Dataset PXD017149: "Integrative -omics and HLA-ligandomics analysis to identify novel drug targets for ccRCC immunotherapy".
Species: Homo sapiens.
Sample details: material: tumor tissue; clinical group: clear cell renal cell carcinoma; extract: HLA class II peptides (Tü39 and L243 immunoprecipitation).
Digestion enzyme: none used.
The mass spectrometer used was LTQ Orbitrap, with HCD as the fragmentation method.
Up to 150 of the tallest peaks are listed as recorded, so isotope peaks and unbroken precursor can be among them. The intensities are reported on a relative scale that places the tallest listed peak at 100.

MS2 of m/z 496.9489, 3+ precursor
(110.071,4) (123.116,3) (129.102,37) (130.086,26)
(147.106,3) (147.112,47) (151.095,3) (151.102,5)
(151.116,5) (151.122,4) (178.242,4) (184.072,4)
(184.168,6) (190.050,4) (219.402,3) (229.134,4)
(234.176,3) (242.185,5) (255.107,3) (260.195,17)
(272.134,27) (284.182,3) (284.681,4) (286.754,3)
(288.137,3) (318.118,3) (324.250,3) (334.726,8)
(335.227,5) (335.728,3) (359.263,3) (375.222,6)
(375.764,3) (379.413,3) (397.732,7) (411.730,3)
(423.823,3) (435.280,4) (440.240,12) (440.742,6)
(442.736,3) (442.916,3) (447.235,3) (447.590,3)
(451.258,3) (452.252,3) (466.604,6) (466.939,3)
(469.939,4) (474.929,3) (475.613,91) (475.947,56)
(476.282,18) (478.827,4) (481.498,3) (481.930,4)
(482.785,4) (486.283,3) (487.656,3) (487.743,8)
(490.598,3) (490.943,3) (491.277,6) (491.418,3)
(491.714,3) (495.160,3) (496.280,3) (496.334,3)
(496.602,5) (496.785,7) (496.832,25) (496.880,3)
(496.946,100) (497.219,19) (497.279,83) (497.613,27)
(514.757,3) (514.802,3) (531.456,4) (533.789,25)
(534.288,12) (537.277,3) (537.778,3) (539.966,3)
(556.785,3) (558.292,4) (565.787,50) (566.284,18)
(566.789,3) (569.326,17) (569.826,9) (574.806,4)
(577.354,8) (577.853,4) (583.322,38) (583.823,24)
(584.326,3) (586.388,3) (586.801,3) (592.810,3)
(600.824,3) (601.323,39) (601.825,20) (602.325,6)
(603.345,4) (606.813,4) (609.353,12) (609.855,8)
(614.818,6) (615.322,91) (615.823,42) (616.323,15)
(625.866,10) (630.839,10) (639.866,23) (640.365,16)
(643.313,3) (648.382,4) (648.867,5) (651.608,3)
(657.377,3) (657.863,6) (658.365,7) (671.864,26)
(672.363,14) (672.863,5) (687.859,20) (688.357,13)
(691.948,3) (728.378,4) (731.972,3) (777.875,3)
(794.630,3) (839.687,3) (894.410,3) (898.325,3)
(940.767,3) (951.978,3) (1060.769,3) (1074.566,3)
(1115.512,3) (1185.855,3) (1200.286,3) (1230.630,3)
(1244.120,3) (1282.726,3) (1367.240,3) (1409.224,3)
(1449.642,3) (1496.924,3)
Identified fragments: y_1 at 147.11, y_2 at 260.20, y_3 at 359.26, y_6 at 586.39, y_11^2 at 609.35, b_2 at 272.13, b_4^2 at 288.14, b_8^2 at 487.74, b_9^2 at 537.28, b_10^2 at 565.79, b_11^2 at 615.32, b_12^2 at 671.86, y_1-18 at 129.10, y_1-17 at 130.09, y_2-18 at 242.19, y_11-64^2 at 577.35, y_12-18^2 at 657.86, b_2-17 at 255.11, b_10-18^2 at 556.79, b_11-17^2 at 606.81, parent-64^3 at 475.61, parent-18^3 at 490.94, parent^3 at 496.95, parent-64^3+i at 475.95, parent-64^3+2i at 476.28, parent^3+i at 497.28, parent^3+2i at 497.61, b_9^2+i at 537.78, b_10^2+i at 566.28, b_10^2+2i at 566.79, y_11-64^2+i at 577.85, y_11^2+i at 609.86, b_11^2+i at 615.82, b_11^2+2i at 616.32, y_12-18^2+i at 658.37, b_12^2+i at 672.36, b_12^2+2i at 672.86
First choice: RDM[Oxidation]RQTVAVGVIK (99%)
Chemical formula: C62H113N21O19S
Share of listed intensity explained: 57%